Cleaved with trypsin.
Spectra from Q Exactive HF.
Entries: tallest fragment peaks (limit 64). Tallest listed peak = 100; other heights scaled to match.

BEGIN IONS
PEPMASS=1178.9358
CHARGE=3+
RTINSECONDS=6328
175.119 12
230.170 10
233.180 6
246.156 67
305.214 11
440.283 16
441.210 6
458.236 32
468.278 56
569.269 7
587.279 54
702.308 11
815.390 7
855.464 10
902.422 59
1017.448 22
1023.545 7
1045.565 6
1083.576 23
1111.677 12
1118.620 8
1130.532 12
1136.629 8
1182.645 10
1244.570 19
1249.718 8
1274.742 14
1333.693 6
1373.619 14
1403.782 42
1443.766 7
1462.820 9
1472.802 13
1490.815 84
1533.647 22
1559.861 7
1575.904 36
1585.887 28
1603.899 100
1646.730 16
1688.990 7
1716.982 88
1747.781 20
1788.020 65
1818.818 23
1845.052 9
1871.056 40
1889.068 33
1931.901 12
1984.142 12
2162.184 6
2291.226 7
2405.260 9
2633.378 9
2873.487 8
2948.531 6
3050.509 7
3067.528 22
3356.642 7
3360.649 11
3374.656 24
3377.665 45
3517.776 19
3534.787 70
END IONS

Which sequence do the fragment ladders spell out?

With a charge of 3+, the precursor at m/z 1178.9358 amounts to 3533.786 Da as a neutral molecule.

Reading from the C-terminal end, the y series starts at water plus a proton (19.018):
y1 175.119: +156.101 = R
y2 246.156: +71.037 = A
y4 458.236: +212.080 = perhaps D + P (order unknown)
y5 587.279: +129.043 = E
y6 702.308: +115.029 = D
y7 815.390: +113.082 = L/I
y8 902.422: +87.032 = S
y9 1017.448: +115.026 = D
y10 1130.532: +113.084 = L/I
y11 1244.570: +114.038 = N
y12 1373.619: +129.049 = E
y13 1533.647: +160.028 = C(+57.02)
y14 1646.730: +113.083 = L/I
y15 1747.781: +101.051 = T
y16 1818.818: +71.037 = A
y17 1931.901: +113.083 = L/I
y? 3067.528: +1135.627 = a gap (residues unknown)
Going from the last y ion to the whole peptide (MH+): 467.26 = Y with the terminal +304.21

Start at 1.007 (a proton) and follow the b series from the N-terminus:
b1 468.278: +467.271 = Y with the terminal +304.21
b? 1111.677: +643.399 = a gap (residues unknown)
b? 1274.742: +163.065 = Y
b? 1403.782: +129.040 = E
b? 1490.815: +87.033 = S
b? 1603.899: +113.084 = L/I
b? 1716.982: +113.083 = L/I
b? 1788.020: +71.038 = A
b? 1889.068: +101.048 = T
b? 2162.184: +273.116 = perhaps C(+57.02) + L/I, or S + W (order unknown)
b? 2291.226: +129.042 = E
b? 2405.260: +114.034 = N
b? 2633.378: +228.118 = perhaps D + L/I, or E + V (order unknown)
b? 2948.531: +315.153 = a gap (residues unknown)

Partial sequence: (+304.21)-Y[643.399 Da]YESLLATLC(+57.02)ENLDSLDE[212.080 Da]AR. Each L may be isoleucine.

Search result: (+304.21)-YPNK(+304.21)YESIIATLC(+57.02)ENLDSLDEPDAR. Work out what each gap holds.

PNK(+304.21) weighs 643.398, for the gap of 643.399.
PD weighs 212.080, for the gap of 212.080.
Peptide mass: 3533.785 Da (calculated).

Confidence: high
Peak annotations: 175.119 -> y1, 246.156 -> y2, 305.214 -> intact tag, 440.283 -> a1, 441.210 -> y4-NH3, 458.236 -> y4, 468.278 -> b1, 569.269 -> y5-H2O, 587.279 -> y5, 702.308 -> y6, 815.390 -> y7, 902.422 -> y8, 1017.448 -> y9, 1023.545 -> int(PNK(+304.21)YES), 1111.677 -> b4, 1130.532 -> y10, 1244.570 -> y11, 1274.742 -> b5, 1373.619 -> y12, 1403.782 -> b6, 1462.820 -> a7, 1472.802 -> b7-H2O, 1490.815 -> b7, 1533.647 -> y13, 1575.904 -> a8, 1585.887 -> b8-H2O, 1603.899 -> b8, 1646.730 -> y14, 1688.990 -> a9, 1716.982 -> b9, 1747.781 -> y15, 1788.020 -> b10, 1818.818 -> y16, 1871.056 -> b11-H2O, 1889.068 -> b11, 1931.901 -> y17, 1984.142 -> b12-H2O, 2162.184 -> b13, 2291.226 -> b14, 2405.260 -> b15, 2633.378 -> b17, 2948.531 -> b20, 3050.509 -> y24-NH3, 3067.528 -> y24, 3534.787 -> prec